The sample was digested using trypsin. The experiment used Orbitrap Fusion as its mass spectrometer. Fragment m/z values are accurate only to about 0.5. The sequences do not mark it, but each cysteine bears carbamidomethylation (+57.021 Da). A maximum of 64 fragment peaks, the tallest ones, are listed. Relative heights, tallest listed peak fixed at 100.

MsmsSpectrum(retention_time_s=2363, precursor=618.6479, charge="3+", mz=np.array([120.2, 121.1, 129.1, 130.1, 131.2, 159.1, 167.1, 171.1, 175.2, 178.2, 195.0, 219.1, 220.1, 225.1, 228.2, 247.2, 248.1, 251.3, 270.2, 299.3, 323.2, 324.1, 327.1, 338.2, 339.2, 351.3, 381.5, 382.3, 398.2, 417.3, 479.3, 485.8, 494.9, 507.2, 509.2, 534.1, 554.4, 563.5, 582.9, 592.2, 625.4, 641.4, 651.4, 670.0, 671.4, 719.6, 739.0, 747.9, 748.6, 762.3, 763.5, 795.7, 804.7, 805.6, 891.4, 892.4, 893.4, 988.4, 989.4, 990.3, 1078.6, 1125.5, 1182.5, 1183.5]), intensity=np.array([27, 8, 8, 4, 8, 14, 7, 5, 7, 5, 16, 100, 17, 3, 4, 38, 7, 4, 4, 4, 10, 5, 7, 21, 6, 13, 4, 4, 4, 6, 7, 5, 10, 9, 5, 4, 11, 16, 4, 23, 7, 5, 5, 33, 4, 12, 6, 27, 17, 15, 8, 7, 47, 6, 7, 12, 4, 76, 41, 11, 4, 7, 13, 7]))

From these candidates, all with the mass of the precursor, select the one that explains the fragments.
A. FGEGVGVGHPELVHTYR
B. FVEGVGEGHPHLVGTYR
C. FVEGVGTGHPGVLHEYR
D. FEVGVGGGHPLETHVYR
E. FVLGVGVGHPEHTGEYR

Choose E, FVLGVGVGHPEHTGEYR. Matched b and y fragment ions: 4 for A, 5 for B, 8 for C, 4 for D and 19 for E.

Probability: 99%
Peak annotations:
  175.2 y1
  338.2 y2
  625.4 y5
  762.3 y6
  891.4 y7
  988.4 y8
  494.9 y8^2
  1125.5 y9
  563.5 y9^2
  1182.5 y10
  592.2 y10^2
  641.4 y11^2
  670.0 y12^2
  719.6 y13^2
  747.9 y14^2
  804.7 y15^2
  247.2 b2
  417.3 b4
  507.2 y4-NH3
  485.8 y8-H2O^2
  554.4 y9-H2O^2
  582.9 y10-H2O^2
  739.0 y14-H2O^2
  219.1 a2
  763.5 y6+i
  989.4 y8+i
  1183.5 y10+i